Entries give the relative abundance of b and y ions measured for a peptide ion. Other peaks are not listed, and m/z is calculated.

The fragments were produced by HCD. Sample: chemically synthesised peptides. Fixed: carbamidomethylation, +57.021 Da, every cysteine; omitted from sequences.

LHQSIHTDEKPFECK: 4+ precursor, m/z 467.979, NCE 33
147.113 ... 272 y1
251.150 ... 772 b2
307.143 ... 525 y2
340.657 ... 701 y5^2
358.696 ... 105 b6^2
379.209 ... 124 b3
430.864 ... 91 y10^3
436.186 ... 181 y3
466.241 ... 210 b4
466.733 ... 109 b8^2
468.559 ... 45 y11^3
469.226 ... 143 y7^2
526.740 ... 50 y8^2
531.254 ... 95 b9^2
540.256 ... 56 y13^3
577.263 ... 312 y9^2
579.325 ... 78 b5
583.254 ... 359 y4
585.942 ... 317 y14^3
595.302 ... 95 b10^2
645.793 ... 201 y10^2
680.307 ... 999 y5
702.335 ... 59 y11^2
745.851 ... 63 y12^2
937.445 ... 72 y7

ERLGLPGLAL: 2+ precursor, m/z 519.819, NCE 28
132.102 ... 353 y1
203.139 ... 508 y2
286.151 ... 22 b2
316.223 ... 13 y3
333.700 ... 46 b6^2
362.211 ... 138 b7^2
373.245 ... 5 y4
399.235 ... 9 b3
418.753 ... 204 b8^2
454.272 ... 40 b9^2
456.257 ... 35 b4
470.297 ... 183 y5
569.341 ... 488 b5
583.381 ... 3 y6
666.393 ... 12 b6
723.415 ... 999 b7
836.499 ... 829 b8
907.536 ... 314 b9

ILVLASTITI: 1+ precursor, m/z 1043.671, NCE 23
326.244 ... 145 b3
439.328 ... 123 b4
510.365 ... 529 b5
534.313 ... 75 y5
597.397 ... 293 b6
605.350 ... 136 y6
698.445 ... 714 b7
718.435 ... 181 y7
811.529 ... 999 b8
817.503 ... 73 y8
912.576 ... 544 b9

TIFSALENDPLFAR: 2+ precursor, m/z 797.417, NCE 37
175.119 ... 87 y1
215.139 ... 256 b2
246.156 ... 59 y2
362.207 ... 28 b3
393.224 ... 48 y3
449.239 ... 10 b4
506.309 ... 13 y4
520.277 ... 10 b5
537.783 ... 1 y9^2
603.361 ... 999 y5
633.361 ... 2 b6
718.388 ... 33 y6
832.431 ... 86 y7
961.474 ... 124 y8
1074.558 ... 111 y9
1145.595 ... 60 y10
1232.627 ... 83 y11
1379.695 ... 71 y12

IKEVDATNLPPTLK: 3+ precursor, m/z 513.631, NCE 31
147.113 ... 66 y1
242.186 ... 32 b2
260.197 ... 25 y2
278.179 ... 151 y5^2
293.166 ... 10 b5^2
334.721 ... 14 y6^2
361.245 ... 25 y3
371.229 ... 27 b3
379.208 ... 11 b7^2
436.230 ... 32 b8^2
458.297 ... 222 y4
492.772 ... 13 b9^2
555.350 ... 999 y5
585.324 ... 53 b5
640.348 ... 13 b12^2
656.361 ... 66 b6
668.434 ... 81 y6
757.409 ... 46 b7
782.477 ... 99 y7
871.452 ... 205 b8
984.536 ... 14 b9

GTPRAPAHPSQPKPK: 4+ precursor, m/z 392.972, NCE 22
147.113 ... 7 y1
159.076 ... 104 b2
235.160 ... 10 y4^2
244.166 ... 51 y2
261.157 ... 6 y7^3
290.664 ... 4 b6^2
306.843 ... 24 y8^3
326.182 ... 3 b7^2
342.706 ... 4 y6^2
362.873 ... 5 y10^3
372.261 ... 4 y3
391.232 ... 339 y7^2
394.712 ... 89 b8^2
442.574 ... 5 b13^3
459.761 ... 13 y8^2
469.313 ... 54 y4
470.937 ... 999 y13^3
474.925 ... 15 b14^3
483.267 ... 5 b5
486.754 ... 6 b10^2
495.280 ... 16 y9^2
504.620 ... 3 y14^3
543.806 ... 13 y10^2
550.783 ... 21 b11^2
597.372 ... 9 y5
651.357 ... 61 b7
684.404 ... 16 y6
781.457 ... 32 y7
788.416 ... 7 b8

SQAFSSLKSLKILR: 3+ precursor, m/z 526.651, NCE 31
175.119 ... 48 y1
216.098 ... 369 b2
265.195 ... 3 y4^2
287.135 ... 112 b3
288.203 ... 18 y2
365.253 ... 20 y6^2
401.287 ... 32 y3
429.300 ... 25 y7^2
434.203 ... 5 b4
485.842 ... 22 y8^2
529.358 ... 86 y9^2
572.874 ... 255 y10^2
642.466 ... 26 y5
646.408 ... 367 y11^2
681.927 ... 999 y12^2
729.498 ... 116 y6
745.956 ... 9 y13^2
857.593 ... 57 y7
970.677 ... 13 y8
1057.709 ... 8 y9
1144.741 ... 15 y10

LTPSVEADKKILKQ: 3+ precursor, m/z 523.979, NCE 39
147.076 ... 354 y1
215.139 ... 999 b2
275.171 ... 803 y2
315.221 ... 69 y5^2
379.268 ... 267 y6^2
388.255 ... 249 y3
472.300 ... 103 y8^2
501.340 ... 190 y4
536.822 ... 209 y9^2
586.356 ... 264 y10^2
629.434 ... 242 y5
629.872 ... 583 y11^2
678.398 ... 337 y12^2
757.529 ... 174 y6
872.556 ... 149 y7
943.594 ... 205 y8
1072.636 ... 269 y9
1171.704 ... 57 y10
1258.737 ... 125 y11

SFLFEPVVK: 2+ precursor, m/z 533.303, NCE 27
147.113 ... 39 y1
235.108 ... 841 b2
246.181 ... 36 y2
345.250 ... 5 y3
348.192 ... 185 b3
359.710 ... 7 y6^2
416.252 ... 199 y7^2
442.302 ... 273 y4
489.787 ... 22 y8^2
495.260 ... 14 b4
571.345 ... 235 y5
624.303 ... 8 b5
718.413 ... 916 y6
820.424 ... 5 b7
831.497 ... 999 y7
919.492 ... 5 b8
978.566 ... 4 y8

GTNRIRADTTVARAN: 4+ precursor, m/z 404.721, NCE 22
133.061 ... 74 y1
159.076 ... 12 b2
204.098 ... 15 y2
216.122 ... 29 y4^2
265.656 ... 75 y5^2
360.199 ... 81 y3
431.236 ... 909 y4
442.738 ... 160 b8^2
471.595 ... 35 b13^3
493.262 ... 355 b9^2
530.305 ... 349 y5
543.786 ... 999 b10^2
593.320 ... 99 b11^2

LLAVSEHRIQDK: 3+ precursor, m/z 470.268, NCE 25
147.113 ... 12 y1
227.175 ... 114 b2
262.140 ... 9 y2
298.213 ... 20 b3
330.195 ... 1 y5^2
390.198 ... 4 y3
397.281 ... 3 b4
398.725 ... 14 y6^2
463.246 ... 7 y7^2
503.282 ... 4 y4
506.762 ... 86 y8^2
556.296 ... 114 y9^2
591.815 ... 999 y10^2
631.846 ... 4 b11^2
648.357 ... 204 y11^2
659.383 ... 6 y5
796.442 ... 10 y6
906.516 ... 1 b8
925.485 ... 3 y7
1012.517 ... 12 y8
1111.585 ... 1 y9

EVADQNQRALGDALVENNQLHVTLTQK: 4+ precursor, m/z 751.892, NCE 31
138.089 ... 55 y2^2
147.113 ... 426 y1
229.118 ... 904 b2
275.171 ... 273 y2
300.155 ... 173 b3
376.219 ... 593 y3
413.743 ... 138 y7^2
415.182 ... 55 b4
471.225 ... 59 b8^2
489.303 ... 234 y4
506.744 ... 152 b9^2
508.611 ... 40 y13^3
534.314 ... 75 y9^2
546.305 ... 31 y14^3
563.286 ... 56 b10^2
590.351 ... 553 y5
648.357 ... 422 y11^2
684.829 ... 62 b13^2
689.419 ... 315 y6
712.878 ... 741 y12^2
740.741 ... 126 y20^3
762.412 ... 999 y13^2
783.428 ... 73 y21^3
818.954 ... 304 y14^2
821.442 ... 189 y22^3
826.478 ... 545 y7
854.473 ... 173 y15^2
864.128 ... 157 y23^3
902.470 ... 222 y24^3
911.987 ... 47 y16^2
926.149 ... 554 y25^3
939.562 ... 240 y8
940.497 ... 337 y17^2
1012.481 ... 64 b9
1032.558 ... 66 y19^2
1067.621 ... 96 y9
1181.664 ... 93 y10
1295.688 ... 142 y23^2
1295.707 ... 142 y11
1424.749 ... 197 y12
1481.734 ... 37 b14
1523.818 ... 64 y13

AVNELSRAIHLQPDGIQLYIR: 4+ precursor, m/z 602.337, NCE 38
171.113 ... 214 b2
175.119 ... 624 y1
226.137 ... 31 y3^2
285.156 ... 40 b3
288.203 ... 300 y2
414.198 ... 77 b4
421.230 ... 42 b8^2
451.266 ... 901 y3
527.282 ... 22 b5
537.801 ... 73 y9^2
546.301 ... 677 b10^2
546.310 ... 677 y14^3
564.350 ... 999 y4
602.844 ... 343 b11^2
658.372 ... 79 y11^2
666.873 ... 710 b12^2
692.409 ... 730 y5
715.399 ... 26 b13^2
770.416 ... 70 b7
772.913 ... 85 b14^2
801.423 ... 256 b15^2
805.493 ... 24 y6
841.453 ... 94 b8
862.515 ... 128 y7
921.995 ... 21 b17^2
954.537 ... 497 b9
977.541 ... 100 y8
978.537 ... 36 b18^2
1074.594 ... 187 y9
1091.596 ... 189 b10
1204.680 ... 190 b11
1315.737 ... 30 y11
1332.738 ... 253 b12